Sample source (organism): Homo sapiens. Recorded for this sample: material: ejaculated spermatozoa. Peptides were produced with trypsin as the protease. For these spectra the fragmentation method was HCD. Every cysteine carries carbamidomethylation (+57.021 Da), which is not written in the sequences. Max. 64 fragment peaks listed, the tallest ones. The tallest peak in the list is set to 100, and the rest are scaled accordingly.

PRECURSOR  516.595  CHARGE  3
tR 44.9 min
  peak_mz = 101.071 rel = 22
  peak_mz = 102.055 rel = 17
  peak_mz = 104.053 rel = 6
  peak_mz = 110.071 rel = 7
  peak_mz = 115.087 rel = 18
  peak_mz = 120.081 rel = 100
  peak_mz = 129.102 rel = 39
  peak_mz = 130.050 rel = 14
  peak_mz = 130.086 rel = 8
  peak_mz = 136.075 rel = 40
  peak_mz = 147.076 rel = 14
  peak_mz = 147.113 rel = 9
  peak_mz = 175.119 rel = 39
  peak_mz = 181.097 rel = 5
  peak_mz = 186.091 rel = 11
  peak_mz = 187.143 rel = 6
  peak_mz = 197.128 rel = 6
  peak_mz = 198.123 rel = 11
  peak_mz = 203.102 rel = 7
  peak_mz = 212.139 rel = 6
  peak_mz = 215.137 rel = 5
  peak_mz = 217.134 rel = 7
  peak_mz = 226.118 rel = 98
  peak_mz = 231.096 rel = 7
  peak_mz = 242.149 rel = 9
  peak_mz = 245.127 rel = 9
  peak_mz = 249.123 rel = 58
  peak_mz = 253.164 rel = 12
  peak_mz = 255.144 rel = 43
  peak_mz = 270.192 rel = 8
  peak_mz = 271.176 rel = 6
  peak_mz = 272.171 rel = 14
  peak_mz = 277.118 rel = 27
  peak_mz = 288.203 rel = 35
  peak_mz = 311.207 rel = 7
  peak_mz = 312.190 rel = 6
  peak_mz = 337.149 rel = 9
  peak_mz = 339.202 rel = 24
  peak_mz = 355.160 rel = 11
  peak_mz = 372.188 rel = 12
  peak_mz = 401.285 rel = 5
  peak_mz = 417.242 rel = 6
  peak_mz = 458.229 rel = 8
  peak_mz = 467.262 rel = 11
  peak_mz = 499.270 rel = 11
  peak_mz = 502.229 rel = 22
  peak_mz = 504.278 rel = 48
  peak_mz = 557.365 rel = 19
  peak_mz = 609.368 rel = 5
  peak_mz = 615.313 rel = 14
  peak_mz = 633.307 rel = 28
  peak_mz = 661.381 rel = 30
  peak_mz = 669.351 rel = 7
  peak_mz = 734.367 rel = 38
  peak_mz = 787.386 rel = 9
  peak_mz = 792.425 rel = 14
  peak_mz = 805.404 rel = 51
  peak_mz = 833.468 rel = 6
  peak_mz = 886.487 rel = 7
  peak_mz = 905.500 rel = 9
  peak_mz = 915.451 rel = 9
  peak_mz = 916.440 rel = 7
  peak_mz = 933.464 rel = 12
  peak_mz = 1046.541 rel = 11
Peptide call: FEPQIQATESEIR (confidence 99%)
Mods: none
Protein match: Glycerol kinase 2 (GK2, Q14410)
Protein's organism: Homo sapiens
Precursor neutral mass: 1546.763 Da
Residues the ladder does not order: F1-E2, P3-Q4
Assigned peaks: 101.07 is imm. Q; 102.06 is imm. E; 120.08 is imm. F; 175.12 is y1; 198.12 is int. PQ-CO; 203.10 is int. TE-CO; 226.12 is int. PQ; 231.10 is int. TE; 242.15 is int. QI; 249.12 is a2; 270.19 is y2-H2O; 271.18 is y2-NH3; 277.12 is b2; 288.20 is y2; 337.15 is int. EPQ-H2O; 339.20 is int. PQI; 355.16 is int. EPQ; 417.24 is y3; 458.23 is y8-H2O 2+; 467.26 is int. PQIQ; 502.23 is b4; 504.28 is y4; 615.31 is b5; 734.37 is y6; 787.39 is y7-H2O; 805.40 is y7; 915.45 is b8; 916.44 is y8-NH3; 933.46 is y8; 1046.54 is y9